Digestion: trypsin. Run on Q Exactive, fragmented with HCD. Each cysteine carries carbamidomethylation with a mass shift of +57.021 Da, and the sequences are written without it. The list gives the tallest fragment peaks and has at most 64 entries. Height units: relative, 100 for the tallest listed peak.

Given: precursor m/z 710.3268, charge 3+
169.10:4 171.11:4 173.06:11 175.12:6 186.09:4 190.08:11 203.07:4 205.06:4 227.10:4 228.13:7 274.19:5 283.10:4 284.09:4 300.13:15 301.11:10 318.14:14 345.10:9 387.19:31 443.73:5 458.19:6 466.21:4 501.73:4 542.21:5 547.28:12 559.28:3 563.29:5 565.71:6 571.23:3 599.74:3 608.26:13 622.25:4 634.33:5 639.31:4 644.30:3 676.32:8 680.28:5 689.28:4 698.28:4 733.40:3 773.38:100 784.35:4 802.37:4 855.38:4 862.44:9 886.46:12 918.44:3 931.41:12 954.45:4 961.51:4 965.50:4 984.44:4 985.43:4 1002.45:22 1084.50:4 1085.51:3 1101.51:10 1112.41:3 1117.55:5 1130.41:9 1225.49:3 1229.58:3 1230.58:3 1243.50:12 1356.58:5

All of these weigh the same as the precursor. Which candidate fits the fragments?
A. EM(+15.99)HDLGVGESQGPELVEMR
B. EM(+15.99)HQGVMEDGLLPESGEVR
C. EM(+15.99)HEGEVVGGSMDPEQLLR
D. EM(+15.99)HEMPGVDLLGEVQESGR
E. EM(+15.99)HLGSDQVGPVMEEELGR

B (EM(+15.99)HQGVMEDGLLPESGEVR).

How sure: 98%
What each peak is: 773.38 (y7), 387.19 (y7 2+), 547.28 (y5), 886.46 (y8), 1243.50 (b11), 173.06 (internal DG), 1130.41 (b10), 676.32 (y6), 175.12 (y1), 565.71 (b10 2+), 274.19 (y2), 443.73 (y8 2+), 1356.58 (b12), 542.21 (b4), 680.28 (b6-H2O), 622.25 (b11 2+), 186.09 (internal QG), 227.10 (internal PE), 698.28 (b6), 171.11 (internal GL), 1225.49 (b11-H2O), 1112.41 (b10-H2O)